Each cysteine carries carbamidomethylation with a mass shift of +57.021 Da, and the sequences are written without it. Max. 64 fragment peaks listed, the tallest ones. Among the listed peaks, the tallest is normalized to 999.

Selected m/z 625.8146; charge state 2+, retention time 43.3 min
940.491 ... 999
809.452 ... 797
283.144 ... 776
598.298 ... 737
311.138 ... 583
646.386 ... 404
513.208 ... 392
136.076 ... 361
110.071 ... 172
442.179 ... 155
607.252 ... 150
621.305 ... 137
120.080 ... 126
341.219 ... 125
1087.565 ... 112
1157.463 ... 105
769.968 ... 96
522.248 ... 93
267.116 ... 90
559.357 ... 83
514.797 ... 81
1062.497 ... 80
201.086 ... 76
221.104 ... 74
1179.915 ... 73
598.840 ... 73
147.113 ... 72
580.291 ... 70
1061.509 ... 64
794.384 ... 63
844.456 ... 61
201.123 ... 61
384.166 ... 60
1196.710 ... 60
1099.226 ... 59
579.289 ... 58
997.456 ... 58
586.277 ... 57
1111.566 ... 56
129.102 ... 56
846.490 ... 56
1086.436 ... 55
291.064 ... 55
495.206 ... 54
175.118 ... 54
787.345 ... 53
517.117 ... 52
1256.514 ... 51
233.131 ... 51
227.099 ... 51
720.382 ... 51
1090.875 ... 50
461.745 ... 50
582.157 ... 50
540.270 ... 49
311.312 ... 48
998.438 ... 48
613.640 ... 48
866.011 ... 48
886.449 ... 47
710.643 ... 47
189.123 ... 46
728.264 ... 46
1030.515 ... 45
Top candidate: YFMYSSALIR, 99%
Modifications: none | Elemental formula: C59H87N13O15S | Precursor error: -1.5 ppm | Bonds covered: 6 of 9 | Order not fixed by the main ion series: S6-I9
Peak annotations: y1 at 175.118, y5 at 559.357, y6 at 646.386, y7 at 809.452, y8 at 940.491, y9 at 1087.565, b2 at 311.138, b3 at 442.179, y8-H2O(2+) at 461.745, a2 at 283.144, imm(F) at 120.080, imm(Y) at 136.076

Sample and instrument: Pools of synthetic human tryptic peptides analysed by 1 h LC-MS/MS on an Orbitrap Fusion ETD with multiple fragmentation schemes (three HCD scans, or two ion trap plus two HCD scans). Sample conditions: run type: standard. Spectra were acquired by HCD fragmentation. Source: synthetic peptides.